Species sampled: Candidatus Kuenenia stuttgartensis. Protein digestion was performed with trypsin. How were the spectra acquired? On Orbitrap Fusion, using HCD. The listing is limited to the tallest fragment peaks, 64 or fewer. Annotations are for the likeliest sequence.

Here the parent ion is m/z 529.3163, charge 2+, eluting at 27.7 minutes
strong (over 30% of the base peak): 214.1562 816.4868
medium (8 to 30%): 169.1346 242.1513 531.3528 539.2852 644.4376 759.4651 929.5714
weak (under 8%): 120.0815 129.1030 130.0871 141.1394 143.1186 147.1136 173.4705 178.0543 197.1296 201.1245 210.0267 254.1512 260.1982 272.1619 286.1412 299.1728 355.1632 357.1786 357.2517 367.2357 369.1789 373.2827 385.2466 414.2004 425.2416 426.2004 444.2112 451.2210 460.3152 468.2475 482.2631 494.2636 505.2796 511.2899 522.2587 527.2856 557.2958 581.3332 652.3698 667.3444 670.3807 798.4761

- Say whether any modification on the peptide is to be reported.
  Yes. Reportable: carbamidomethylation on the N-terminus.

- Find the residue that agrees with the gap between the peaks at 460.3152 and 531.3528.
  Here the gap is 71.0376, a match for alanine (A) with its residue mass of 71.0371.

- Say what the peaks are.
  y1 147.11 | y2 260.20 | y3 373.28 | y4 460.32 | y5 531.35 | y6 644.44 | y7 759.47 | y8 816.49 | y9 929.57 | b2 242.15 | b3 299.17 | b4 414.20 | b5 527.29 | y1-H2O 129.10 | y1-NH3 130.09 | y8-H2O 798.48 | b7-H2O 667.34 | a2 214.16 | internal SI 201.12 | internal IAS-H2O 254.15 | internal IAS 272.16 | internal LGD 286.14 | internal GDIA 357.18 | internal IASI 385.25

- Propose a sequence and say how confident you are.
  [Carbamidomethyl]-ALGDIASIIK
Est. probability: 0.85
Also possible: something unlisted (0.15)

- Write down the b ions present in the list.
  b2, b3, b4 and b5.

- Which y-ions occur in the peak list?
  y1, y2, y3, y4, y5, y6, y7, y8 and y9.

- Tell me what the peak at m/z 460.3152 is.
  m/z 460.3152 is y4: the last 4 residues (SIIK), charge 1+.

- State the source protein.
  ATP synthase subunit alpha (atpA, Q1Q3H2, Kuenenia stuttgartiensis), residues 4 to 13.